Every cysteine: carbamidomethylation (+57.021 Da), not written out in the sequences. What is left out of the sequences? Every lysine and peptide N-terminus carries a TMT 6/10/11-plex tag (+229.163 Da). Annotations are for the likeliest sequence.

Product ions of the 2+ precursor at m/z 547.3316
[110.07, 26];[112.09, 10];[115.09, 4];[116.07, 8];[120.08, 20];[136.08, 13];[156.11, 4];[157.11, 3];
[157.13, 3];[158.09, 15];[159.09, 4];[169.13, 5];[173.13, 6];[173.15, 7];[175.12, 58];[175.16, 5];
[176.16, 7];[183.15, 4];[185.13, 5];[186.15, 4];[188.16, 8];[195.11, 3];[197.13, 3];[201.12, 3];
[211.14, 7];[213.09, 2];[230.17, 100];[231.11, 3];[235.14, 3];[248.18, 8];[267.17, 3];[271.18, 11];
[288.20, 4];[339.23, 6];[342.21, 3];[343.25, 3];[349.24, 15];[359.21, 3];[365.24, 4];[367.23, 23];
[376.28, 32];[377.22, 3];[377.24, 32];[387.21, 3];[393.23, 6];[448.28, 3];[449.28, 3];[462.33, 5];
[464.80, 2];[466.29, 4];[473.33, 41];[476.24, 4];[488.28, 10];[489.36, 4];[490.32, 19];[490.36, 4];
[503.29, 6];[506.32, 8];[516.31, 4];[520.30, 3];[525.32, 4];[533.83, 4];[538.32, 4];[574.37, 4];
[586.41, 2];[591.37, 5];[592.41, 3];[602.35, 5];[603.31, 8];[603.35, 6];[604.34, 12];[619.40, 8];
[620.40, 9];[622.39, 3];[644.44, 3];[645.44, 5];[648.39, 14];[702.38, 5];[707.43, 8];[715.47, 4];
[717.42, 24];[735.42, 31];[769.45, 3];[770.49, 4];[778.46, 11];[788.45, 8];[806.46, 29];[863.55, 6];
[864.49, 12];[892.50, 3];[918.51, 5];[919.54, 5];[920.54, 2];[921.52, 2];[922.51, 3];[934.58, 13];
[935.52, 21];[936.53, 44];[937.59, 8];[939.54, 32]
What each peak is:
* 175.12 = y1 +R
* 288.20 = y2 +L
* 503.29 = y5 +GSA
* 604.34 = y6 +T
* 717.42 = y7 +L
* 377.24 = b1 +F
* 490.32 = b2 +L
* 591.37 = b3 +T
* 648.39 = b4 +G
* 735.42 = b5 +S
* 806.46 = b6 +A
* 919.54 = b7 +L
* 157.11 = y1-H2O
* 158.09 = y1-NH3
* 271.18 = y2-NH3
* 342.21 = y3-NH3
* 788.45 = b6-H2O
* 349.24 = a1
* 462.33 = a2
* 707.43 = a5
* 778.46 = a6
* 538.32 = precursor-H2O²⁺
* 112.09 = immonium R-NH3
* 120.08 = immonium F
* 230.17 = cleaved tag
ID: FLTGSALR (secure, 99%)
PTMs: only the fixed ones
Chemical formula: C47[13C]4H85N12[15N]O13
Calculated monoisotopic mass: 1092.6494 Da
Mass error: -0.7 ppm
Matched intensity: 45%
Source protein: Probable imidazolonepropionase (Amdhd1, Q9DBA8)
Location: 25-32
Organism: Mus musculus

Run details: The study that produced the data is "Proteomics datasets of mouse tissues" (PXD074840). Source species: Mus musculus. Sample conditions: strain: C57BL/6N; sex: male and female mixed in TMT set. Proteolysis: trypsin. Which instrument and fragmentation? Orbitrap Exploris 240 and HCD.